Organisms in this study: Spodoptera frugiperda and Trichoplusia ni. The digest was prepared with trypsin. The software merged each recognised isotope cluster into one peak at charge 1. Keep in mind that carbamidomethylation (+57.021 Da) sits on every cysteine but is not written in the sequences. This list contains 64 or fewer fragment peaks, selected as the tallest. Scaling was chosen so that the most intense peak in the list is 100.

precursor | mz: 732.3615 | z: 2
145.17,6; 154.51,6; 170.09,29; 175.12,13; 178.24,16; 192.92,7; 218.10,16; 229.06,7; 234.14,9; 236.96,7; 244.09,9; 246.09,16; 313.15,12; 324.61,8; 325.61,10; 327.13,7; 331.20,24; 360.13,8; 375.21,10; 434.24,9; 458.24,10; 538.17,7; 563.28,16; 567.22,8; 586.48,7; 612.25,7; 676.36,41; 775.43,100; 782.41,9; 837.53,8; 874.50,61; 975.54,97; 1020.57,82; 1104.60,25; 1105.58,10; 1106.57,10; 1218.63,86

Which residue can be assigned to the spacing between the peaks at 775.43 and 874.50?
The peaks are 99.07 apart, matching valine (V) with residue mass 99.07.

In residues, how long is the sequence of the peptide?
Residues: 13.

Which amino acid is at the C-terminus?
R, arginine.

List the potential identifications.
NMNETVVIEASTR
Confidence: near certain
Competing matches: none in contention

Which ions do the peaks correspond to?
y7	775.43
y9	975.54
y11	1218.63
y8	874.50
y6	676.36
y10	1104.60
a2	218.10
b2	246.09
y5	563.28
y1	175.12
y4	434.24
internal NE	244.09
b3	360.13
b2-NH3	229.06